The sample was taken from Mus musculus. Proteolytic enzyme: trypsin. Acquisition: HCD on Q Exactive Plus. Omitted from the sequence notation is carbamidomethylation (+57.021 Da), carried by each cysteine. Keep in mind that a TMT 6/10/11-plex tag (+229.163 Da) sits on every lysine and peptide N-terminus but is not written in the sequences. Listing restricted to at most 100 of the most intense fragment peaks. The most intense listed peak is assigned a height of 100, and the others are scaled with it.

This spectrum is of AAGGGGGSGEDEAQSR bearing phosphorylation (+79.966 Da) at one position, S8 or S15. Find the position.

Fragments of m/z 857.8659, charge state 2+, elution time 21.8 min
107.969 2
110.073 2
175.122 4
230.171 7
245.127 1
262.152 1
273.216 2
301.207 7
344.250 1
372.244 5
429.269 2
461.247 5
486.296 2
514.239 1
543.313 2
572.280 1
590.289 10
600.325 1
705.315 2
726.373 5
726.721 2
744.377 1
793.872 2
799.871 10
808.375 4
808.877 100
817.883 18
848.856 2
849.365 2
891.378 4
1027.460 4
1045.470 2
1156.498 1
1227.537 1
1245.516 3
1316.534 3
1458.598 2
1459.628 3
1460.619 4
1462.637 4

Site assignment: S8 (AAGGGGGS[Phospho]GEDEAQSR). With the modification on S8 there is a fit to y(4) at 461.247, y(5) at 590.289 and y(8) at 891.378; with it on S15 there is not.

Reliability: high
Peak assignments: 175.122 = y(1), 230.171 = tag ion, 245.127 = y(2)-NH3, 262.152 = y(2), 273.216 = a(1), 301.207 = b(1), 344.250 = a(2), 372.244 = b(2), 429.269 = b(3), 461.247 = y(4), 486.296 = b(4), 543.313 = b(5), 572.280 = y(5)-H2O, 590.289 = y(5), 600.325 = b(6), 705.315 = y(6), 726.373 = b(8)-H3PO4, 808.877 = precursor-H3PO4^2, 848.856 = precursor-H2O^2, 849.365 = precursor-NH3^2, 891.378 = y(8), 1027.460 = b(11)-H3PO4, 1156.498 = b(12)-H3PO4, 1227.537 = b(13)-H3PO4, 1245.516 = y(14)-H3PO4, 1316.534 = y(15)-H3PO4